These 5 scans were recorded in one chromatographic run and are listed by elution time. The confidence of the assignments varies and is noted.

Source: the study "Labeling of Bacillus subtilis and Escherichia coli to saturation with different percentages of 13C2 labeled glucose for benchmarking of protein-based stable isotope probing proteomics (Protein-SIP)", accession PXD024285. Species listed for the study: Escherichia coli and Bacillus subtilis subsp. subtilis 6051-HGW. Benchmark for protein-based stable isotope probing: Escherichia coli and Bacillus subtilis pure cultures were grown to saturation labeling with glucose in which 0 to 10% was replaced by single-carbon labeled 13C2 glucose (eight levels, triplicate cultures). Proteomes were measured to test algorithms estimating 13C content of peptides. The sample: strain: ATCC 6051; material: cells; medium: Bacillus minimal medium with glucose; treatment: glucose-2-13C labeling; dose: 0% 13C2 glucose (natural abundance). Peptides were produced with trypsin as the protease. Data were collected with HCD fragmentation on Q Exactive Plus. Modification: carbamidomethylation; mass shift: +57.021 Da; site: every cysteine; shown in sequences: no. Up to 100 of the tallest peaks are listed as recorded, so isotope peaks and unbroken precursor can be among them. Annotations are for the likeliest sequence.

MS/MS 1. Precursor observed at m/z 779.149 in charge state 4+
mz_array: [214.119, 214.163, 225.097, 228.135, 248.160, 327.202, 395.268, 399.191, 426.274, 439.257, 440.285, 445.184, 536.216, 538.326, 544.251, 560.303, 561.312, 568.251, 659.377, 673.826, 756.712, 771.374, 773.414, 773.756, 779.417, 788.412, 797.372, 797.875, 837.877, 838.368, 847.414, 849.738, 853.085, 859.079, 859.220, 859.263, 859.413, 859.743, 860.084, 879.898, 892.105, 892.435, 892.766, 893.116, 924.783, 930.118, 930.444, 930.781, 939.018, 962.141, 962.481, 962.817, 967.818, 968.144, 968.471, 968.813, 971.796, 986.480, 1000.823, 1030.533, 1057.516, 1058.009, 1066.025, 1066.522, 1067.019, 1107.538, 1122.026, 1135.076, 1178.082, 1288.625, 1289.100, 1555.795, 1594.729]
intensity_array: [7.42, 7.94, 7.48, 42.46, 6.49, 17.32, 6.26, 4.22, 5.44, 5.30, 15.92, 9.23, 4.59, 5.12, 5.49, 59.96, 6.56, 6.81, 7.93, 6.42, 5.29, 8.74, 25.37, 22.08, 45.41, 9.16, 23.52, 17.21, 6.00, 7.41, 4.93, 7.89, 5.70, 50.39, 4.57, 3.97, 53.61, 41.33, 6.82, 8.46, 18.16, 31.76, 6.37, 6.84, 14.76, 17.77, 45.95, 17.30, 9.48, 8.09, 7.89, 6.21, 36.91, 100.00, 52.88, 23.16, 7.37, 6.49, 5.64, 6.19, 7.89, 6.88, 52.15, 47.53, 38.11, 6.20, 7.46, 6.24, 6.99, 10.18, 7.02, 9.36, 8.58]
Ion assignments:
248.160  y2 +TK
560.303  y5 +PSQ
659.377  y6 +V
788.412  y7 +E
1030.533  y9 +EI
1555.795  y14
1066.025  y19++
756.712  y20+++ +H
1178.082  y21++ +S
859.079  y23+++ +GY
892.105  y24+++ +V
930.118  y25+++ +N
967.818  y26+++ +L
1000.823  y27+++ +V
440.285  b4
673.826  b12++
771.374  y7-NH3
1057.516  y19-NH3++
214.119  int. NV
225.097  int. SH
228.135  int. LN
327.202  int. VLN
426.274  int. VLNV
439.257  int. IVPE
445.184  int. GYSH
859.413  y23+++ isotope
859.743  y23+++ 2nd isotope
860.084  y23+++ 3rd isotope
892.435  y24+++ isotope
892.766  y24+++ 2nd isotope
930.444  y25+++ isotope
930.781  y25+++ 2nd isotope
1058.009  y19-NH3++ isotope
1066.522  y19++ isotope
1067.019  y19++ 2nd isotope
Plausible peptides:
- LVLNVGYSHPVEIVPEEGIEIEVPSQTK and a calcium ion in place of two protons (+37.947 Da), position not fixed by the fragments (90%)

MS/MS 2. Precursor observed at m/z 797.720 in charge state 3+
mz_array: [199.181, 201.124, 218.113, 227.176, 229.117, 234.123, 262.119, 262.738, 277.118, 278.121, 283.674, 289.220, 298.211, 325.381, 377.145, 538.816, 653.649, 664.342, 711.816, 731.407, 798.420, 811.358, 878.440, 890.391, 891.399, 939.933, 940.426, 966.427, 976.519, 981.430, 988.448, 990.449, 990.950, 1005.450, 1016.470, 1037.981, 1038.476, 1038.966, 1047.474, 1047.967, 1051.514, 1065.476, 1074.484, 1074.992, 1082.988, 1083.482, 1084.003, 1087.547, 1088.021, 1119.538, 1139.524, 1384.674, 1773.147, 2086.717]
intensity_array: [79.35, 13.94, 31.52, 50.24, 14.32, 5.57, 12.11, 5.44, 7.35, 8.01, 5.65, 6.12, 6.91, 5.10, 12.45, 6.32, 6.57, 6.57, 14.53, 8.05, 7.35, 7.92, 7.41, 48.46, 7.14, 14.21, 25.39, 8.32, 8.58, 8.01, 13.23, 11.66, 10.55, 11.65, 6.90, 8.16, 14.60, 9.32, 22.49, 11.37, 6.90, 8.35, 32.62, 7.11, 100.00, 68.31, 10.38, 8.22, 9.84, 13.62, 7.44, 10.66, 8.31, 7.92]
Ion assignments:
218.113  y2 +AQ
811.358  y7
711.816  y11++
890.391  y14++ +IED
939.933  y15++ +V
990.449  y16++ +T
1047.474  y17++ +N
1082.988  y18++ +A
1139.524  y19++ +L
227.176  b2 +LL
298.211  b3 +A
988.448  b16++
1037.981  b17++ +V
981.430  y16-H2O++
1038.476  y17-H2O++
1074.484  y18-NH3++
199.181  a2
201.124  int. TV
229.117  int. EV
990.950  y16++ isotope
1047.967  y17++ isotope
1074.992  y18-NH3++ isotope
1083.482  y18++ isotope
Plausible peptides:
- LLANTVIEDYRYEVEEVVAQ and a potassium ion in place of a proton (+37.956 Da), position not fixed by the fragments (90%)

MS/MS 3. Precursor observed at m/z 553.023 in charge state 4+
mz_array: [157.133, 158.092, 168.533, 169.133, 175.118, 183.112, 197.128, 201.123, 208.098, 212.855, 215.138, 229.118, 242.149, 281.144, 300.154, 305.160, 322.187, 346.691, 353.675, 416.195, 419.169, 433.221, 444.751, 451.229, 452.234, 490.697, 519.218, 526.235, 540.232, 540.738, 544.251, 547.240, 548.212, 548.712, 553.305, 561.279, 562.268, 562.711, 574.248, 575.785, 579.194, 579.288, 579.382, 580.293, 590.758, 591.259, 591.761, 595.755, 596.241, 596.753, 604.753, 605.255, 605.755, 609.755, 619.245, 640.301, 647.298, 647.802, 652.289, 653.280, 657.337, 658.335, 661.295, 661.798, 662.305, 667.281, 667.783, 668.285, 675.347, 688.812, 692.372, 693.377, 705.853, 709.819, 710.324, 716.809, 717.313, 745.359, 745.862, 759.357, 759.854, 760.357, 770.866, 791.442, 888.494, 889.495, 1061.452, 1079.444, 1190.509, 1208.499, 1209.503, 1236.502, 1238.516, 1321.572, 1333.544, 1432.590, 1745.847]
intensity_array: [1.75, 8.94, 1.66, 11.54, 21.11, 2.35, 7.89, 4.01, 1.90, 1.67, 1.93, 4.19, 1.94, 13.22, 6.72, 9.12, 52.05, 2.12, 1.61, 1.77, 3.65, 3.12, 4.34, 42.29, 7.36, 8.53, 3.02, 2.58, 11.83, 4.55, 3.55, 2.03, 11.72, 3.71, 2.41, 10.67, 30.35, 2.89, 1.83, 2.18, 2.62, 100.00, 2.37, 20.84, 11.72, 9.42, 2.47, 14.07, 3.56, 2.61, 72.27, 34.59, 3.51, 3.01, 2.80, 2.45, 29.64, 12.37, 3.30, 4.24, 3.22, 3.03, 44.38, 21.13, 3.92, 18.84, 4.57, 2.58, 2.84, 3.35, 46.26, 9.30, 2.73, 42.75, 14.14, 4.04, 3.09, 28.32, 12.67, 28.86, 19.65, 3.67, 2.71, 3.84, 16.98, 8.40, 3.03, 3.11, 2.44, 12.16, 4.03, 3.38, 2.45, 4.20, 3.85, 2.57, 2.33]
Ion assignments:
175.118  y1 +R
322.187  y2 +F
451.229  y3 +E
579.288  y4 +Q
692.372  y5 +I
346.691  y5++
791.442  y6 +V
888.494  y7 +P
444.751  y7++
229.118  b2 +ID
300.154  b3 +A
1079.444  b9
1208.499  b10 +E
1321.572  b11 +I
158.092  y1-NH3
305.160  y2-NH3
433.221  y3-H2O
561.279  y4-H2O
562.268  y4-NH3
281.144  y4-H2O++
675.347  y5-NH3
1061.452  b9-H2O
201.123  a2
169.133  int. PV-CO
197.128  int. PV
242.149  int. LQ
452.234  y3 isotope
580.293  y4 isotope
693.377  y5 isotope
889.495  y7 isotope
1209.503  b10 isotope
Plausible peptides:
- IDALQEELEEIPVIQEFR, carrying a calcium ion in place of two protons (+37.947 Da) at an undetermined site (90%)

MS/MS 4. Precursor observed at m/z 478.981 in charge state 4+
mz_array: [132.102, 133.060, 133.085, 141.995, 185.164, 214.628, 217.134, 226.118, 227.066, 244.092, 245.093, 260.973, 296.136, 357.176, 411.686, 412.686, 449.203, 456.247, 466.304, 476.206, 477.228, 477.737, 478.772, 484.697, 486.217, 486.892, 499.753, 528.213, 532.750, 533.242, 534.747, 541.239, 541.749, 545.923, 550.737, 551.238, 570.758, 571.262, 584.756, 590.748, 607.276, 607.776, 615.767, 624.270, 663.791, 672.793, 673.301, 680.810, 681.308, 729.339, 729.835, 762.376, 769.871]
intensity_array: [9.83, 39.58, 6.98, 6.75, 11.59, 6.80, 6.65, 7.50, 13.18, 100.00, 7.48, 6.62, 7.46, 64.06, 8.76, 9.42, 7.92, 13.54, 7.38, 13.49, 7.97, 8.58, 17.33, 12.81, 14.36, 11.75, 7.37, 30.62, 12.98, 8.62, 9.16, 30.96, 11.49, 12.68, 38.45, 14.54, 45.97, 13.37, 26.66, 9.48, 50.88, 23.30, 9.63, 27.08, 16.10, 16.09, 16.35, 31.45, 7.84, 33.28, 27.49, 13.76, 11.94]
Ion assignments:
132.102  y1 +I
541.749  y9++
607.276  y10++ +M
680.810  y11++ +F
729.339  y12++ +P
244.092  b2 +DQ
357.176  b3 +L
456.247  b4 +V
762.376  b13++
532.750  y9-H2O++
533.242  y9-NH3++
769.871  y13-H2O++
227.066  b2-NH3
245.093  b2 isotope
607.776  y10++ isotope
681.308  y11++ isotope
729.835  y12++ isotope
Plausible peptides:
- DQLVPFMEGLLNKEEI and a calcium ion in place of two protons (+37.947 Da), position not fixed by the fragments (90%)

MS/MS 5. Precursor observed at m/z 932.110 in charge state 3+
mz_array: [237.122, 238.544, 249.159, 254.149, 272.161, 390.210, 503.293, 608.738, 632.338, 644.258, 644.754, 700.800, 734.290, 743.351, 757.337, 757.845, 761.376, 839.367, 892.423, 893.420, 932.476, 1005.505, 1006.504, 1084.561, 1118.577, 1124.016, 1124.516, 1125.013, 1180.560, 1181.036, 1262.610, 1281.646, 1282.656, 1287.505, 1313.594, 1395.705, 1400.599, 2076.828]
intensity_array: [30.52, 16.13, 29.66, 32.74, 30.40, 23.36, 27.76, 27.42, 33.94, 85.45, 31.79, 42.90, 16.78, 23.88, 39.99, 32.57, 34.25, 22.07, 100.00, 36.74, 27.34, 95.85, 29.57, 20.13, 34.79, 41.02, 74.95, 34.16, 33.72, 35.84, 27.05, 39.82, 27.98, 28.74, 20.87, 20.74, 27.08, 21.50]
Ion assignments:
390.210  y4
503.293  y5 +L
632.338  y6 +E
761.376  y7 +E
892.423  y8 +M
1005.505  y9 +I
1118.577  y10 +L
1281.646  y11 +Y
1124.016  y19++
1180.560  y20++ +I
272.161  b3 +AVT
1287.505  b11
1400.599  b12 +I
254.149  b3-H2O
893.420  y8 isotope
1006.504  y9 isotope
1124.516  y19++ isotope
1125.013  y19++ 2nd isotope
1282.656  y11 isotope
Plausible peptides:
- AVTYIEENEEAIIYLIMEELGGTR plus a calcium ion in place of two protons (+37.947 Da), site not determined (45%)
- AVTYIEENEEAIIYLIMEEIGGTR with a calcium ion in place of two protons (+37.947 Da); the site is not settled (45%)